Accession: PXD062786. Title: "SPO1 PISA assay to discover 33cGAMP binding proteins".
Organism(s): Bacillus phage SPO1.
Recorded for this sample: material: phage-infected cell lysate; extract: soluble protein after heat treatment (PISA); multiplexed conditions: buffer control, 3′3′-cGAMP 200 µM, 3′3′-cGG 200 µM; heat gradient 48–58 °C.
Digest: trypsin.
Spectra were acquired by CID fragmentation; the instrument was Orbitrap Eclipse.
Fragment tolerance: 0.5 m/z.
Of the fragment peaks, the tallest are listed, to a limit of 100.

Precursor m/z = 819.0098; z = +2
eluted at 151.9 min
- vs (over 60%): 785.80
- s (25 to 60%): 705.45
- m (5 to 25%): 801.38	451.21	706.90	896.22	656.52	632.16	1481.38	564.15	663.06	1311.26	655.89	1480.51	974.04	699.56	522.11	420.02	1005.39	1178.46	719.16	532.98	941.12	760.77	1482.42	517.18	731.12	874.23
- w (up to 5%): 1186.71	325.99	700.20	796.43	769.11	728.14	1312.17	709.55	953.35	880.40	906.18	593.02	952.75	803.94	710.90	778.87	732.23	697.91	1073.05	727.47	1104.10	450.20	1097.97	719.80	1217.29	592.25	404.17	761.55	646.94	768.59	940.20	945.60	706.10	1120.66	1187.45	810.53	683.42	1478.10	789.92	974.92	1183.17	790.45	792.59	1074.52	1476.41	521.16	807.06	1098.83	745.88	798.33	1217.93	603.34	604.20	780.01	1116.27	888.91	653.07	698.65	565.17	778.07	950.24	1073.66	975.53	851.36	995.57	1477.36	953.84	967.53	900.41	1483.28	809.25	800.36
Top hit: (tmtpro)-DLVVQDVLK(tmtpro)
Chance of being right: 0.90
Calculated mass: 1636.0057 Da
Precursor error: -0.4 ppm
Explained intensity: 13%
Precursor neutral mass: 1636.005 Da
Annotated peaks: 451.21 = y1 | 632.16 = b3 | 564.15 = y2 | 663.06 = y3 | 420.02 = b1 | 1005.39 = y6 | 532.98 = b2 | 731.12 = b4 | 565.17 = y2 M+1